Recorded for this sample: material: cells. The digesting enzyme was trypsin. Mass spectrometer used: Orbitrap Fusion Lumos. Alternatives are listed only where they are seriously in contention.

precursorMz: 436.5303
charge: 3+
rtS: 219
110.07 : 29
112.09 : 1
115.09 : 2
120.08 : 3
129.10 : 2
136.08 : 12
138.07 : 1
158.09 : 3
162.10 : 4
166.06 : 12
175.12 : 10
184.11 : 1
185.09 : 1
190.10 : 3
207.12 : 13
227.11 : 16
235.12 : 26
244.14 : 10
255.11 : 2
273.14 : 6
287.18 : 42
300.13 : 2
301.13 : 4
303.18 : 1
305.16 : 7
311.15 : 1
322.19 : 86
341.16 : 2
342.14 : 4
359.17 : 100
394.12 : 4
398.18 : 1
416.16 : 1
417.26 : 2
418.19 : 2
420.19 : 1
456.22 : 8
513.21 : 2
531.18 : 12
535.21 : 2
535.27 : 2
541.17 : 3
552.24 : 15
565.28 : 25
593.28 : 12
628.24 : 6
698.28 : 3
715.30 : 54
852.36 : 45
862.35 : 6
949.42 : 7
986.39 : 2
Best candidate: SRDPHYDDFR 0.99
Modified residues: none; Molecular formula: C56H78N18O19; Monoisotopic mass: 1306.5691 Da; Error: +0.0 ppm; Backbone bonds with an ion: 7 of 9; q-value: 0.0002; Neutral mass: 1306.569 Da; Order not fixed by the main ion series: S1-R2
Labelled peaks: H immonium at 110.07, R-17 immonium at 112.09, F immonium at 120.08, Y immonium at 136.08, y1-17 at 158.09, y1 at 175.12, PH-28 internal at 207.12, b2-17 at 227.11, PH internal at 235.12, b2 at 244.14, HY-28 internal at 273.14, HY internal at 301.13, y2-17 at 305.16, y2 at 322.19, b3-18 at 341.16, b3-17 at 342.14, b3 at 359.17, YDD internal at 394.12, PHY internal at 398.18, HYD internal at 416.16, y3-17 at 420.19, b4 at 456.22, DPHY internal at 513.21, HYDD internal at 531.18, y4-17 at 535.21, y4 at 552.24, a5 at 565.28, b5 at 593.28, PHYDD internal at 628.24, y5-17 at 698.28, y5 at 715.30, y6 at 852.36, y7 at 949.42, b8 at 986.39